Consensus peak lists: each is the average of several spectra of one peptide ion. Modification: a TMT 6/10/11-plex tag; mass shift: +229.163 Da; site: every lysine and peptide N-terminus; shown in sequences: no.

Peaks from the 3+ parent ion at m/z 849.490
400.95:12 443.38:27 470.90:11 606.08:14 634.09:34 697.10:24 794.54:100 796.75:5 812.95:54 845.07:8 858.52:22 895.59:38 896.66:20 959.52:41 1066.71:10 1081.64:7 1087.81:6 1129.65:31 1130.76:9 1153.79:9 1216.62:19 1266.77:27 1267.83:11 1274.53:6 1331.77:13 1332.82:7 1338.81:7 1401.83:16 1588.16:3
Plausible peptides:
1. KQIGM[+15.9949]IAGGSGITPM[+15.9949]LQVVR | 90%
Modifications: oxidation on M5 and oxidation on M15
Formula: C105[13C]8H198N28[15N]2O31S2
Theoretical neutral mass: 2545.4490 Da
Matched intensity: 47%
Bond coverage: 7 of 19
Order taken from the database: K1-G4, M5-I6, A7-G9, G11-I12, P14-Q17, V18-R20
Fragment ions:
400.95 12 unassigned
443.38 27 b(4)(2+)
470.90 11 unassigned
606.08 14 unassigned
634.09 34 unassigned
697.10 24 unassigned
794.54 100 b(12)(2+)
796.75 5 unassigned
812.95 54 unassigned
845.07 8 b(13)(2+)
858.52 22 y(7)
895.59 38 unassigned
896.66 20 unassigned
959.52 41 y(8)
1066.71 10 unassigned
1081.64 7 unassigned
1087.81 6 b(17)(2+)
1129.65 31 y(10)
1130.76 9 y(10) M+1
1153.79 9 unassigned
1216.62 19 y(11)
1266.77 27 unassigned
1267.83 11 unassigned
1274.53 6 unassigned
1331.77 13 unassigned
1332.82 7 unassigned
1338.81 7 unassigned
1401.83 16 y(14)
1588.16 3 unassigned

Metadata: Origin (species): Zea mays. For these spectra the fragmentation method was CID. Fragment m/z values are accurate only to about 0.5.